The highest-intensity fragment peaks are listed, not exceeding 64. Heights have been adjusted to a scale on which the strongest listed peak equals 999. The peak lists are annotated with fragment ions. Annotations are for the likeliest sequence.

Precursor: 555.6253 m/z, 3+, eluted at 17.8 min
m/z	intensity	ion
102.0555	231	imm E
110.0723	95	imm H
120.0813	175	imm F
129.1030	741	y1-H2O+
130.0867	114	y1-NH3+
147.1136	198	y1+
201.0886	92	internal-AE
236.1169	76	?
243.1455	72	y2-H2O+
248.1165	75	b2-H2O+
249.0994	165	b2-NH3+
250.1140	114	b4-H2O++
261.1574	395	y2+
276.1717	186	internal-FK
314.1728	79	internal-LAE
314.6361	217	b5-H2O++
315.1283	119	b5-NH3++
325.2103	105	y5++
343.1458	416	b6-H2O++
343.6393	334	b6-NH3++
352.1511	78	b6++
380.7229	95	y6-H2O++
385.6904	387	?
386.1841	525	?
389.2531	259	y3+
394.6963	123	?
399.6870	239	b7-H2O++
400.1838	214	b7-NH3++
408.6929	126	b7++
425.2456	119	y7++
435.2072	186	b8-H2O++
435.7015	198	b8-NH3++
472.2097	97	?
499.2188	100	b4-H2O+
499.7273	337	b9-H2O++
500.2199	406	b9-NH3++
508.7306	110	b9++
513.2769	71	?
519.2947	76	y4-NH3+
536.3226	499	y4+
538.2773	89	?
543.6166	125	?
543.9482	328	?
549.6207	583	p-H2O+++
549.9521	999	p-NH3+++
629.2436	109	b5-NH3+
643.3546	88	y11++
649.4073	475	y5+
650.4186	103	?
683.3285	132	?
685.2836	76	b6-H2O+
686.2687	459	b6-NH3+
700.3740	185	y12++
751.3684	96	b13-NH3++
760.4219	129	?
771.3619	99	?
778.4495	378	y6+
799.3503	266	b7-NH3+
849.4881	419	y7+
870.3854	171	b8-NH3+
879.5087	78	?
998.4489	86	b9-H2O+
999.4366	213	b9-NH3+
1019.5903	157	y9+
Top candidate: QHNHEGLAELFKNK, 99%
Modified residues: none; Molecular formula: C73H113N23O22; Bond coverage: 11 of 13; Residues the ladder does not order: Q1-H2, H4-E5

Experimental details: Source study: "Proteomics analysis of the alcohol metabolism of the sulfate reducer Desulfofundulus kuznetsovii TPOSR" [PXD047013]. Species: Desulfofundulus sp. TPOSR. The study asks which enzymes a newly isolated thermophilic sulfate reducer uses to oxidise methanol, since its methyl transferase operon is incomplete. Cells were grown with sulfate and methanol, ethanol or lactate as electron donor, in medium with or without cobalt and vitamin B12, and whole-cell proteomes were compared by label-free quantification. Sample details: strain: TPOSR (DSM 110707); genome: GCF_011393055.1; material: cells; treatment: methanol (20 mM) as electron donor; time: mid-exponential phase. Digestion protease: trypsin. The spectra come from Orbitrap Exploris 480, and fragmentation was by HCD.